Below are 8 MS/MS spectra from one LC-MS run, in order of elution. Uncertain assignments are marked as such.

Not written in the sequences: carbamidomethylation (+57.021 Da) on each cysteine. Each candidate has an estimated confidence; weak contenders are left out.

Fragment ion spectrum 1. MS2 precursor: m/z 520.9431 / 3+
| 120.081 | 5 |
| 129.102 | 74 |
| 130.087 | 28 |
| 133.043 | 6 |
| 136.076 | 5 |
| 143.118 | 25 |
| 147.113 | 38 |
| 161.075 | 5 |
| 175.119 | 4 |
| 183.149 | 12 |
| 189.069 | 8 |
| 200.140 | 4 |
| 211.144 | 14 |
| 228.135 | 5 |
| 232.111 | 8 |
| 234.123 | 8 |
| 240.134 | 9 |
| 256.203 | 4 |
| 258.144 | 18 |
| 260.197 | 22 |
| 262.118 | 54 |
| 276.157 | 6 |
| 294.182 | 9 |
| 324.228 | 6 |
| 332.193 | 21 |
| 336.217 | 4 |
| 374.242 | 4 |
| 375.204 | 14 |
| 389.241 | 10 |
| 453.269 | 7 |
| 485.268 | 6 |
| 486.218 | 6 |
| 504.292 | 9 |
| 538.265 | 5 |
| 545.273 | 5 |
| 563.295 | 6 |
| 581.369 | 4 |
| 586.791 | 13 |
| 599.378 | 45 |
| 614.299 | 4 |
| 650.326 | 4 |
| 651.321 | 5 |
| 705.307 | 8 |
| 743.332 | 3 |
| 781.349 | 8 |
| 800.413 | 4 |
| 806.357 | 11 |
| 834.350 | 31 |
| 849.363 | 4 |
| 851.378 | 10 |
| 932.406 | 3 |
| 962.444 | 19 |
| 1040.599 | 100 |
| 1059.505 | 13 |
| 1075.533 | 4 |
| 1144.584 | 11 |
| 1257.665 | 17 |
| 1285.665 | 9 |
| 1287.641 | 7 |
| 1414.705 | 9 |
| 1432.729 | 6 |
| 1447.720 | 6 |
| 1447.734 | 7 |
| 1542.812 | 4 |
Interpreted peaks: 147.113 y1, 276.157 y2, 389.241 y3, 599.378 y5, 1447.734 y11, 256.203 b2, 545.273 b4, 705.307 b5, 834.350 b6, 962.444 b7, 1059.505 b8, 586.791 b9^2, 1285.665 b10, 1414.705 b11, 129.102 y1-H2O, 130.087 y1-NH3, 258.144 y2-H2O, 581.369 y5-H2O, 806.357 a6, 1257.665 a10, 324.228 int PLL, 453.269 int PLLE, 133.043 immonium C(cam)
Sequence: LK[Methyl]ECCEKPLLEK (85%); else something else (15%)
Error: +1.5 ppm; Bond coverage: 10 of 11

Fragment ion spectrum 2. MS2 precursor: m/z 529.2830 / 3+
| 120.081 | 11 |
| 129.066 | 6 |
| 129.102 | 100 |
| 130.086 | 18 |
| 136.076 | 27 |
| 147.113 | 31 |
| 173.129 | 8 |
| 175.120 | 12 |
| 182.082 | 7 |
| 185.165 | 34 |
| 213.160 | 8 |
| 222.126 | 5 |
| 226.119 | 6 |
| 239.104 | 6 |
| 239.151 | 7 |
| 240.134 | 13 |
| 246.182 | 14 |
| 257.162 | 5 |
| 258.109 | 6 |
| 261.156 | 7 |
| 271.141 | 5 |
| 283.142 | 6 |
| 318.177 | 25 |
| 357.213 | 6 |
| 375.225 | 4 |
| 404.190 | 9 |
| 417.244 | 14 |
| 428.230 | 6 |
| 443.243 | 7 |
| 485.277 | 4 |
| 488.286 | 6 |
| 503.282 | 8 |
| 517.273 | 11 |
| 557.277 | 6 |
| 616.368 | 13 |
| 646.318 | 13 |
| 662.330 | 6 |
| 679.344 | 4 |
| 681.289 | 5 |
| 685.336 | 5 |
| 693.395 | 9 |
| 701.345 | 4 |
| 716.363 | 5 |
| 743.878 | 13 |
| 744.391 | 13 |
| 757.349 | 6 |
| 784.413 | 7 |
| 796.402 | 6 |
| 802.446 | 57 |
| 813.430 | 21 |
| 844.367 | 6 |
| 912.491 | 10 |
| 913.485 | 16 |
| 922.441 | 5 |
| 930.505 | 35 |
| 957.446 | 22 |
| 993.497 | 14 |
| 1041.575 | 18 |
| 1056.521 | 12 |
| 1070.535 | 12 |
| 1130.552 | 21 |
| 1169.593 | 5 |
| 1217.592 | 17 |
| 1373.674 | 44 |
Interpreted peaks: 147.113 y1, 261.156 y2, 318.177 y3, 417.244 y4, 693.395 y6, 993.497 y9, 1130.552 y10, 1217.592 y11, 1373.674 y12, 743.878 y13^2, 213.160 b2, 1056.521 b9, 1169.593 b10, 129.102 y1-H2O, 130.086 y1-NH3, 557.277 y10-NH3^2, 185.165 a2, 271.141 int VGN, 357.213 int LK[Formyl]S, 136.076 immonium Y
Sequence: VLK[Formyl]SHGQDYLVGNK (85%); else something else (15%)
Error: +0.7 ppm; Bond coverage: 11 of 13

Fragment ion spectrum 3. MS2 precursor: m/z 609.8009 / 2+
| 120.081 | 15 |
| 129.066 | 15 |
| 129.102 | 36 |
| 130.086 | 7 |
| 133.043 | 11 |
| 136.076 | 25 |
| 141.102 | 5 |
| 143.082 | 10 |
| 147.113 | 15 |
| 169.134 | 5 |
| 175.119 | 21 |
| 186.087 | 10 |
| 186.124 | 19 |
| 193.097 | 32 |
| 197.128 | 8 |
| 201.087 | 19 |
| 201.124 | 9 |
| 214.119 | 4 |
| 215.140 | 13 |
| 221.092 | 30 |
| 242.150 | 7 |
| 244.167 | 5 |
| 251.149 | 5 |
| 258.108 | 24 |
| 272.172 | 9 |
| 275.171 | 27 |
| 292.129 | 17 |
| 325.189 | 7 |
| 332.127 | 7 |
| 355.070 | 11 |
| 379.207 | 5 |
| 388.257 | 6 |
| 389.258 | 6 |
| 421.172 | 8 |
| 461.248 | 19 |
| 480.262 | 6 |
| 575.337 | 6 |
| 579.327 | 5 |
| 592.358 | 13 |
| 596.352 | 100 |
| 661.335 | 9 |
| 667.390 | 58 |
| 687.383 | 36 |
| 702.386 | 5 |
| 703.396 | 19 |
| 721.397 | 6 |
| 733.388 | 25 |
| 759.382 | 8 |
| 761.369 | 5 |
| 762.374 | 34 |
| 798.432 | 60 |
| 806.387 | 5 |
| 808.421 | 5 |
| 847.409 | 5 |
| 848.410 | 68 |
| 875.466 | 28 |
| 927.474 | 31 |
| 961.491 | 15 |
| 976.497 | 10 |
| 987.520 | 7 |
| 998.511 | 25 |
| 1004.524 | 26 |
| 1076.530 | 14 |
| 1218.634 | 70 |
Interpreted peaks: 175.119 y1, 272.172 y2, 596.352 y5, 667.390 y6, 798.432 y7, 927.474 y8, 998.511 y9, 221.092 b2, 292.129 b3, 421.172 b4, 579.327 y5-NH3, 193.097 a2, 325.189 int PVQ, 332.127 int AQ[Deamidated]M, 136.076 immonium Y
Sequence: GYAQ[Deamidated]MAPVQPR (99%)
Error: +0.8 ppm; Bond coverage: 7 of 10

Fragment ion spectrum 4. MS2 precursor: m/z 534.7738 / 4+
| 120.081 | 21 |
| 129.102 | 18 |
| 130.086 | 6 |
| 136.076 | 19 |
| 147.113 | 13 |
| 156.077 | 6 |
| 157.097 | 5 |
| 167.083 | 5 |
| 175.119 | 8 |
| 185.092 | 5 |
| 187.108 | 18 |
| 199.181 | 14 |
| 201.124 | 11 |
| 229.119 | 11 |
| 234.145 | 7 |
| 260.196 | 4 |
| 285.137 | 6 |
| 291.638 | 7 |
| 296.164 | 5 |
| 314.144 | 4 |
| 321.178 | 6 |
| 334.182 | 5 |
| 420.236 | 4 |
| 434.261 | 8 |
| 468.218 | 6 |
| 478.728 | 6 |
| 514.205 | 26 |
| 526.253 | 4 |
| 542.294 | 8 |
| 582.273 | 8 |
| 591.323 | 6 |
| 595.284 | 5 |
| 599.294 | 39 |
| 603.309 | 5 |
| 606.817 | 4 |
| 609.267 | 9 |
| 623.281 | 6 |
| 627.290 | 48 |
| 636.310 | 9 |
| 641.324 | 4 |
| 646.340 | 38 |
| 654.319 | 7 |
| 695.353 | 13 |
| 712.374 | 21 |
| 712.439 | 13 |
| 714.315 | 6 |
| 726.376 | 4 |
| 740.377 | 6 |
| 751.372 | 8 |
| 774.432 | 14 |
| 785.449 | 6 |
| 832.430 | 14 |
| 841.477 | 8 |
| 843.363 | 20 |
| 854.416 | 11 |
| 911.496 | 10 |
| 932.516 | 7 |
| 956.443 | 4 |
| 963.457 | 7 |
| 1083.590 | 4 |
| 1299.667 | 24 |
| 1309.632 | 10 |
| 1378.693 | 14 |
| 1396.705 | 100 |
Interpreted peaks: 147.113 y1, 234.145 y2, 321.178 y3, 434.261 y4, 646.340 y6, 774.432 y7, 911.496 y8, 1083.590 y10, 542.294 y10^2, 606.817 y11^2, 1299.667 y12, 1396.705 y13, 514.205 b4, 627.290 b5, 314.144 b5^2, 740.377 b6, 129.102 y1-H2O, 130.086 y1-NH3, 641.324 y12-H2O^2, 1378.693 y13-H2O, 599.294 a5, 712.374 a6, 157.097 int PS-CO, 167.083 int PS-H2O, 185.092 int PS, 201.124 int LS, 229.119 int N[Deamidated]L, 623.281 int PSETAH, 120.081 immonium F
Sequence: FNHN[Deamidated]LLPSETAHKPDLSSK (50%); else FN[Deamidated]HNLLPSETAHKPDLSSK (50%)

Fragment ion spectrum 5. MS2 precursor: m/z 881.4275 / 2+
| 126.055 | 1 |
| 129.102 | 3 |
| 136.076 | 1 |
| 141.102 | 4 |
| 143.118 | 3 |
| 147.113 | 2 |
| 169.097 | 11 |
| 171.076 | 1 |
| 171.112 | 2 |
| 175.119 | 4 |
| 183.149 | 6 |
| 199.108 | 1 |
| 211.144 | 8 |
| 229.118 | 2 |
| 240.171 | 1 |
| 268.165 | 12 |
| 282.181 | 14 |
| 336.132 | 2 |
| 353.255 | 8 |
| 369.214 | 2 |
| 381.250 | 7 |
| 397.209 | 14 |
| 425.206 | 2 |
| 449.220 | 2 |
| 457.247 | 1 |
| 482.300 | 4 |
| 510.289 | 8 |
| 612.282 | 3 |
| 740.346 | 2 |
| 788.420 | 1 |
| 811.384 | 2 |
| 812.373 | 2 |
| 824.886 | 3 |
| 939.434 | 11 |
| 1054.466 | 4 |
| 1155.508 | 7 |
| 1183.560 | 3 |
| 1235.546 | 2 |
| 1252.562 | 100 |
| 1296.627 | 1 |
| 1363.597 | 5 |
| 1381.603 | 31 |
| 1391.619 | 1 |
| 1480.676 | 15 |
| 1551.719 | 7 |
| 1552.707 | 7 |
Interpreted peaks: 175.119 y1, 740.346 y5, 811.384 y6, 939.434 y7, 1054.466 y8, 1155.508 y9, 1252.562 y10, 1381.603 y11, 1480.676 y12, 1551.719 y13, 824.886 y14^2, 211.144 b2, 282.181 b3, 381.250 b4, 510.289 b5, 1235.546 y10-NH3, 1363.597 y11-H2O, 183.149 a2, 353.255 a4, 482.300 a5, 141.102 int PA-CO, 143.118 int AV-CO, 169.097 int PA, 171.112 int AV, 199.108 int PT, 229.118 int VE, 268.165 int PAV, 397.209 int PAVE, 136.076 immonium Y
Sequence: LPAVEPTDQAQ[Deamidated]YLCR (75%); else something else (25%)

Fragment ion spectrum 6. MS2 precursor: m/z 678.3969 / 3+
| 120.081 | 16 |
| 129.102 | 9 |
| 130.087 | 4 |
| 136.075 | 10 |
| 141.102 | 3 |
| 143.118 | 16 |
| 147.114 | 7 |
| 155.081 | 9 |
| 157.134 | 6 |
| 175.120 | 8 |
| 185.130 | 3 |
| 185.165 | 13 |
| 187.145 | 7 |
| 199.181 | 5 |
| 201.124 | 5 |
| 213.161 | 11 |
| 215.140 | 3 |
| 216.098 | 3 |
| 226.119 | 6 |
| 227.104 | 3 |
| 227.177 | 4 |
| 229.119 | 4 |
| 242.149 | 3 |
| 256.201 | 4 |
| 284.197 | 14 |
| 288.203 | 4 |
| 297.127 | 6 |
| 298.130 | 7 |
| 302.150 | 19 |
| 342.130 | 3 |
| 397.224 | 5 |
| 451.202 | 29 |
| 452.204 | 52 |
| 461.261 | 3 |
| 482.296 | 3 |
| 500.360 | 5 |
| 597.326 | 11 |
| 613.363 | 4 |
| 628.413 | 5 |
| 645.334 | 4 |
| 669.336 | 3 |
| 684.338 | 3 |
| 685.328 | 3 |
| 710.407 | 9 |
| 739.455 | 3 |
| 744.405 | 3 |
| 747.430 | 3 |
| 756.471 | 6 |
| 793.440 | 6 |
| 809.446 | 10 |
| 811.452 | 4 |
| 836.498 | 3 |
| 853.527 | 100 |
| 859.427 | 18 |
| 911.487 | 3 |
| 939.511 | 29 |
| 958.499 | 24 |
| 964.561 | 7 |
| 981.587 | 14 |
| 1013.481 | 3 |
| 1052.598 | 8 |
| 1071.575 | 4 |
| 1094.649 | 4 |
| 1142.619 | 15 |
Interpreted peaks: 175.120 y1, 288.203 y2, 500.360 y4, 628.413 y5, 756.471 y6, 853.527 y7, 981.587 y8, 256.201 b2, 482.296 b4, 597.326 b5, 710.407 b6, 811.452 b7, 939.511 b8, 1052.598 b9, 739.455 y6-NH3, 836.498 y7-NH3, 964.561 y8-NH3, 793.440 b7-H2O, 397.224 b7-H2O^2, 461.261 b8-H2O^2, 342.130 int PED
Sequence: LK[Methyl]PEDITQIQPQQLVLR (85%); else something else (15%)
Error: +0.4 ppm; Bond coverage: 13 of 16

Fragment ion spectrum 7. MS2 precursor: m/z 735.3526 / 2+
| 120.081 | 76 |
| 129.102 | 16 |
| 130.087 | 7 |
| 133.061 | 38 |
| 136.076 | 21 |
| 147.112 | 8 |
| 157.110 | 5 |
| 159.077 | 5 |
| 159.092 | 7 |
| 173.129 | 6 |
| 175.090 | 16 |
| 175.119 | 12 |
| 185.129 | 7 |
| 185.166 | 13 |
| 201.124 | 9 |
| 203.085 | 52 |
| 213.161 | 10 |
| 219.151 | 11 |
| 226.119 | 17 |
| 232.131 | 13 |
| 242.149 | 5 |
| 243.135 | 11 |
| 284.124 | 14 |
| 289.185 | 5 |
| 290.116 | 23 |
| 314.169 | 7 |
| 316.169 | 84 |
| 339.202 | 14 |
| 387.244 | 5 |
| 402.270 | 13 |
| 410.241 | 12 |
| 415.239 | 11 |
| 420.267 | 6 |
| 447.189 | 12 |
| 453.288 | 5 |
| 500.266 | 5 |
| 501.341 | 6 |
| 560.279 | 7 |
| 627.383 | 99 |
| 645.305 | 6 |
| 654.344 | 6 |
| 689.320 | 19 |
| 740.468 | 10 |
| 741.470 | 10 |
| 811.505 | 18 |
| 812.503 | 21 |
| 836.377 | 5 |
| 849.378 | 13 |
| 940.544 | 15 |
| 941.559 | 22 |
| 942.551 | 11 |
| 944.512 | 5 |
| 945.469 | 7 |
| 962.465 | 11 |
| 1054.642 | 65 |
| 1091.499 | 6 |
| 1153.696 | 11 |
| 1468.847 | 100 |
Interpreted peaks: 133.061 y1, 232.131 y2, 159.077 b2, 290.116 b3, 849.378 b8, 962.465 b9, 1091.499 b10, 120.081 immonium F, 136.076 immonium Y
Sequence: TGMLPAN[Deamidated]YIEFVN (80%); else something else (20%)

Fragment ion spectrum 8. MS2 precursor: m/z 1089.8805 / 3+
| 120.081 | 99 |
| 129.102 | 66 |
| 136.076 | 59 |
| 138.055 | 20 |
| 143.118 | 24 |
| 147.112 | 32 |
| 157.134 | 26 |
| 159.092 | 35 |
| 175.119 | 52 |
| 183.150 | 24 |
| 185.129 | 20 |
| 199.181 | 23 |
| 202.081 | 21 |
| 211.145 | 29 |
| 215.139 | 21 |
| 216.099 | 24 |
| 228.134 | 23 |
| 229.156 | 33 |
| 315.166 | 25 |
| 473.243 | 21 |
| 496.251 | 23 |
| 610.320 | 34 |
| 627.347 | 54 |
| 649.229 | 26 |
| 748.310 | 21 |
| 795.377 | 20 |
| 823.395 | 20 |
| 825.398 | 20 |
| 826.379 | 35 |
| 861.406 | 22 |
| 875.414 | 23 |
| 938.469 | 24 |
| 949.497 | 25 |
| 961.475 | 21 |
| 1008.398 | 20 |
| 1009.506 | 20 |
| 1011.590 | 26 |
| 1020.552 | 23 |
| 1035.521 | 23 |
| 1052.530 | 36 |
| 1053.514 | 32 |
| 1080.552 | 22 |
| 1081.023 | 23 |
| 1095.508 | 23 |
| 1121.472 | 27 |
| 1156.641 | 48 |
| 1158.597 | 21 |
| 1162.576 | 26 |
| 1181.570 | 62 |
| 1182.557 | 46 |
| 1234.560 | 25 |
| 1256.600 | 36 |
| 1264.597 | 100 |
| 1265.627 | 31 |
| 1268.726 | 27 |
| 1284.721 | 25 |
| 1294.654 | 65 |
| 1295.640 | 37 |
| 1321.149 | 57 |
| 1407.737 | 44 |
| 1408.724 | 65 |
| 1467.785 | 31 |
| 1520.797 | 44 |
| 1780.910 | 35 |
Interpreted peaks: 175.119 y1, 825.398 y7, 938.469 y8, 1052.530 y9, 1181.570 y10, 1294.654 y11, 1407.737 y12, 1520.797 y13, 1780.910 y15, 1264.597 y21^2, 1321.149 y22^2, 185.129 b2, 627.347 b6, 1053.514 y18-H2O^2, 496.251 b5-H2O, 610.320 b6-NH3, 157.134 a2, 315.166 int SNI, 473.243 int VMQ[Deamidated]L, 649.229 int PFCDE, 120.081 immonium F
Sequence: ALQSNIIPFCDEVMQ[Deamidated]LLLENLGNENVHR (65%); else ALQSNIIPFCDEVMQLLLEN[Deamidated]LGNENVHR (10%); else something else (25%)

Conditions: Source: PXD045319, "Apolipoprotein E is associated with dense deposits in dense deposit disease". Species sampled: Homo sapiens. Experimental condition: material: laser-microdissected glomeruli (FFPE kidney biopsy). For digestion, trypsin was used.